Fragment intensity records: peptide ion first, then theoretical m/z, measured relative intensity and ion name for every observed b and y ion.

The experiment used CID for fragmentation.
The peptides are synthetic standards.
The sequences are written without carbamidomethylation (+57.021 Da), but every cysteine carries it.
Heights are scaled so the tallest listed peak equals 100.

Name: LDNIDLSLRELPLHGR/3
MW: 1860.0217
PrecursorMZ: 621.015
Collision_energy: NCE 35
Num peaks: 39
175.119 1 y1
185.103 1 y3++
229.118 5 b2
232.140 1 y2
290.172 5 y5++
343.161 11 b3
346.714 8 y6++
369.199 5 y3
411.235 4 y7++
456.245 6 b4
482.283 3 y4
489.286 2 y8++
520.790 3 b9++
545.828 8 y9++
571.272 10 b5
579.336 59 y5
585.312 22 b10++
589.344 14 y10++
641.854 9 b11++
645.886 16 y11++
684.356 3 b6
690.380 1 b12++
692.420 3 y6
703.399 100 y12++
746.922 1 b13++
759.941 28 y13++
771.388 3 b7
815.452 3 b14++
816.963 92 y14++
821.463 3 y7
843.962 1 b15++
874.476 37 y15++
884.472 1 b8
977.564 1 y8
1040.573 1 b9
1090.648 1 y9
1169.616 7 b10
1282.700 4 b11
1492.837 1 b13

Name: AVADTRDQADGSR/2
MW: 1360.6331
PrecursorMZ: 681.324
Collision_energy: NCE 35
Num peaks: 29
242.150 1 b3
307.666 1 b6++
317.151 1 y6++
319.172 41 y3
357.177 1 b4
429.209 1 b8++
434.199 2 y4
452.715 1 y8++
458.225 1 b5
503.239 100 y9++
505.237 3 y5
522.241 1 b10++
560.753 2 y10++
594.268 1 b12++
596.271 4 y11++
614.326 3 b6
633.295 20 y6
645.805 2 y12++
729.353 17 b7
748.322 6 y7
857.411 2 b8
904.423 1 y8
928.448 3 b9
1005.471 1 y9
1043.475 57 b10
1100.497 1 b11
1120.498 1 y10
1187.529 4 b12
1191.535 1 y11

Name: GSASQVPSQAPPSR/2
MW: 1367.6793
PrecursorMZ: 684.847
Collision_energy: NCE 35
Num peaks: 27
216.098 1 b3
262.151 1 y2
303.130 1 b4
359.204 1 y3
420.222 1 y8++
431.188 3 b5
456.257 54 y4
469.756 1 y9++
527.294 12 y5
530.257 28 b6
533.786 1 y10++
577.302 3 y11++
612.820 2 y12++
627.310 1 b7
655.352 1 y6
656.336 2 y13++
714.342 1 b8
742.384 2 y7
839.437 100 y8
842.400 8 b9
913.437 41 b10
938.505 14 y9
1010.490 2 b11
1066.564 2 y10
1107.543 1 b12
1153.596 1 y11
1194.575 1 b13

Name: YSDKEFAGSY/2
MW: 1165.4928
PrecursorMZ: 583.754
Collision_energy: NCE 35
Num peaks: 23
182.081 44 y1
251.103 32 b2
269.113 35 y2
326.135 31 y3
366.130 7 b3
397.172 21 y4
401.193 1 y7++
421.190 2 b7++
449.701 3 b8++
458.706 1 y8++
493.217 50 b9++
494.225 11 b4
502.222 3 y9++
544.240 16 y5
623.267 16 b5
673.283 10 y6
770.336 57 b6
801.378 11 y7
841.373 100 b7
898.394 56 b8
916.405 64 y8
985.426 99 b9
1003.437 21 y9

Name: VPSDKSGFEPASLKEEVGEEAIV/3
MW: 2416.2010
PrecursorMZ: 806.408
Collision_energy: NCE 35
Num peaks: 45
231.170 1 y2
284.160 1 b3
302.207 1 y3
399.187 1 b4
409.706 1 b8++
431.250 1 y4
474.227 2 b9++
522.753 1 b10++
527.282 1 b5
560.293 1 y5
601.788 1 b12++
614.314 1 b6
617.314 1 y6
651.843 1 y12++
658.330 3 b13++
671.336 1 b7
716.383 1 y7
722.378 2 b14++
735.888 2 y14++
818.404 1 b8
845.425 1 y8
851.420 5 b16++
873.943 1 y16++
900.954 17 b17++
929.465 1 b18++
945.970 1 y18++
947.447 1 b9
974.468 1 y9
993.986 10 b19++
1010.018 1 y19++
1044.500 4 b10
1058.508 10 b20++
1067.531 1 y20++
1094.026 100 b21++
1102.563 3 y10
1111.047 1 y21++
1115.537 1 b11
1150.568 10 b22++
1159.573 1 y22++
1202.569 1 b12
1215.647 1 y11
1302.679 1 y12
1315.653 1 b13
1373.716 1 y13
1470.769 1 y14

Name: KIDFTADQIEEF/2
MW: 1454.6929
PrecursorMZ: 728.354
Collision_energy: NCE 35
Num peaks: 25
242.186 2 b2
295.129 9 y2
357.213 5 b3
396.200 1 b7++
424.171 9 y3
460.230 1 b8++
504.282 12 b4
516.772 3 b9++
537.255 8 y4
581.293 10 b10++
605.329 12 b5
645.814 100 b11++
665.314 8 y5
676.366 24 b6
780.341 10 y6
791.393 17 b7
851.378 9 y7
919.452 21 b8
952.426 12 y8
1032.536 56 b9
1099.494 4 y9
1161.579 55 b10
1214.521 4 y10
1290.621 15 b11
1327.605 1 y11

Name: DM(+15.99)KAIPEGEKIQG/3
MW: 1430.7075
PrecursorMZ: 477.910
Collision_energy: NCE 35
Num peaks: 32
196.086 1 b3++
204.098 1 y2
223.142 1 y4++
263.070 4 b2
288.147 1 b5++
316.174 2 y6++
317.182 1 y3
336.673 3 b6++
401.194 13 b7++
429.222 100 y8++
429.705 100 b8++
445.277 13 y4
462.202 3 b4
485.764 1 y9++
494.226 1 b9++
521.282 1 y10++
558.274 2 b10++
574.320 3 y5
575.286 45 b5
585.330 7 y11++
614.816 3 b11++
631.341 18 y6
672.339 1 b6
678.845 7 b12++
760.384 3 y7
801.381 2 b7
857.436 2 y8
858.403 1 b8
970.520 1 y9
987.445 1 b9
1041.557 1 y10
1115.540 1 b10